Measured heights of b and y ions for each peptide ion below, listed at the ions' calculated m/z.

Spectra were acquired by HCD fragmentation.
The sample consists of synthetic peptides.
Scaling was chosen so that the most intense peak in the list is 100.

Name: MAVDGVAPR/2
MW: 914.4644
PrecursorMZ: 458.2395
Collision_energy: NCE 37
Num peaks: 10
175.119 11 y1
203.085 47 b2
272.172 13 y2
302.153 4 b3
343.209 16 y3
442.277 6 y4
499.299 100 y5
614.326 74 y6
713.394 43 y7
784.431 29 y8

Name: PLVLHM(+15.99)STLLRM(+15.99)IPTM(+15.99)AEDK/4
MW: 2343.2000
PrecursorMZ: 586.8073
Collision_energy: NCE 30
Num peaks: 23
147.113 58 y1
211.144 76 b2
262.140 51 y2
280.681 61 b5++
310.213 30 b3
354.199 31 b6++
397.715 10 b7++
423.297 12 b4
462.219 11 y4
475.597 12 b12+++
513.291 20 b13+++
560.355 22 b5
641.311 41 y16+++
679.006 36 y17+++
707.391 33 b6
712.028 94 y18+++
712.891 18 b12++
749.723 100 y19+++
769.433 29 b13++
775.899 33 y13++
807.355 41 y7
819.415 84 y14++
892.933 17 y15++

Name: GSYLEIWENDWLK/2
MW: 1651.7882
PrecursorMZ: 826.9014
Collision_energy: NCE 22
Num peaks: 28
145.061 1 b2
147.113 12 y1
260.197 9 y2
308.124 23 b3
421.208 19 b4
446.276 7 y3
495.738 1 y7++
550.251 36 b5
552.280 1 y8++
561.303 7 y4
616.801 1 y9++
663.335 39 b6
673.343 6 y10++
675.346 18 y5
754.875 9 y11++
798.391 1 y12++
804.389 39 y6
849.414 14 b7
978.457 7 b8
990.468 100 y7
1092.500 2 b9
1103.552 53 y8
1207.527 3 b10
1232.595 43 y9
1345.679 10 y10
1393.606 4 b11
1506.690 6 b12
1508.742 1 y11

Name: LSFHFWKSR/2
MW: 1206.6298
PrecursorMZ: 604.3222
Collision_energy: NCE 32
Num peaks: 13
175.119 57 y1
201.123 19 b2
262.151 15 y2
390.246 23 y3
430.730 99 y6++
485.251 16 b4
504.264 47 y7++
547.780 53 y8++
576.325 79 y4
632.319 17 b5
723.394 100 y5
860.453 50 y6
1007.521 16 y7

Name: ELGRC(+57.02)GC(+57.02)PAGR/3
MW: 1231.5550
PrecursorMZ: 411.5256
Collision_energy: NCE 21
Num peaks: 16
175.119 1 y1
200.619 25 y4++
232.140 3 y2
243.134 2 b2
280.634 1 y5++
303.178 6 y3
389.160 1 y7++
400.230 100 y4
417.173 1 b7++
467.211 1 y8++
495.721 36 y9++
552.263 3 y10++
560.261 3 y5
617.282 1 y6
777.313 1 y7
833.339 1 b7

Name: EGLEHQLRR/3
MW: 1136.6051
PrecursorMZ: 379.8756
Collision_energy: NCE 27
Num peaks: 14
166.114 1 y2++
175.119 21 y1
187.071 3 b2
222.656 5 y3++
286.685 24 y4++
300.155 1 b3
355.214 100 y5++
419.736 93 y6++
429.198 1 b4
444.304 2 y3
476.278 26 y7++
482.254 7 b8++
504.789 39 y8++
572.363 2 y4

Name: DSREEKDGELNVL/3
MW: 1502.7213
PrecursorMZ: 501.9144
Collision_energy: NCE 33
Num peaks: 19
132.102 100 y1
203.066 4 b2
231.170 15 y2
359.167 6 b3
373.177 3 b6++
430.691 3 b7++
444.245 1 y8++
459.202 3 b8++
488.210 7 b4
523.723 39 b9++
580.265 31 b10++
617.253 22 b5
637.286 59 b11++
686.821 16 b12++
745.348 6 b6
860.374 5 b7
917.396 1 b8
1046.438 3 b9
1159.523 1 b10

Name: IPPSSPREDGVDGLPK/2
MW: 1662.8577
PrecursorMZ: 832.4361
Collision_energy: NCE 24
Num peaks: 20
147.113 4 y1
211.144 15 b2
244.166 67 y2
414.271 26 y4
529.298 4 y5
654.315 10 b13++
685.388 11 y7
710.857 22 b14++
727.368 16 y14++
759.383 2 b15++
775.894 100 y15++
800.415 12 y8
979.484 11 b9
1182.611 5 y11
1250.601 25 b12
1269.643 2 y12
1307.623 7 b13
1356.675 3 y13
1420.707 56 b14
1453.728 24 y14

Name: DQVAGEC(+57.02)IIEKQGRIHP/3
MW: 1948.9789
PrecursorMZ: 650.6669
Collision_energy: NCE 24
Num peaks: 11
116.071 9 y1
244.093 62 b2
343.161 20 b3
414.198 6 b4
675.869 2 y11++
740.390 2 y12++
768.901 47 y13++
804.420 100 y14++
853.954 80 y15++
917.965 15 b16++
917.983 15 y16++

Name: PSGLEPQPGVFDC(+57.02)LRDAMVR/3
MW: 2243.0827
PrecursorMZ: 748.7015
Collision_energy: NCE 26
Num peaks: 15
175.119 7 y1
185.092 6 b2
242.114 7 b3
355.198 10 b4
476.265 3 y4
484.240 31 b5
510.758 2 y8++
768.377 18 y13++
880.932 100 y15++
884.920 3 b16++
920.438 6 b17++
945.453 18 y16++
1001.995 7 y17++
1030.506 17 y18++
1074.022 11 y19++

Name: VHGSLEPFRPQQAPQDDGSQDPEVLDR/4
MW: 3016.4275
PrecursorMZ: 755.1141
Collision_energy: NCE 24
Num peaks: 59
175.119 5 y1
237.135 15 b2
290.146 9 y2
294.156 2 b3
360.687 1 b7++
364.701 43 y6++
381.188 2 b4
403.230 16 y3
422.214 8 y7++
459.574 1 b12+++
483.253 2 b13+++
486.243 6 y8++
494.272 3 b5
502.298 8 y4
512.272 9 b9++
515.604 1 b14+++
529.759 3 y9++
558.270 2 y10++
596.632 2 b16+++
615.784 1 y11++
623.315 10 b6
624.828 7 b11++
631.341 5 y5
634.975 2 b17+++
653.982 4 b18+++
673.297 1 y12++
682.992 6 b19+++
688.857 21 b12++
724.376 100 b13++
725.679 1 b20+++
728.394 84 y6
764.021 6 b21+++
772.902 3 b14++
785.853 6 y14++
796.372 1 b22+++
821.371 1 y15++
836.931 21 b15++
839.386 1 b23+++
843.421 39 y7
867.436 1 b8
872.409 1 b24+++
894.445 12 b16++
910.104 1 b25+++
951.958 14 b17++
971.479 16 y8
980.469 15 b18++
997.956 1 y18++
1023.537 2 b9
1023.985 11 b19++
1058.511 3 y9
1088.014 3 b20++
1115.533 5 y10
1145.528 15 b21++
1230.560 2 y11
1258.575 2 b23++
1262.589 1 y22++
1345.587 2 y12
1376.707 1 b12
1447.744 2 b13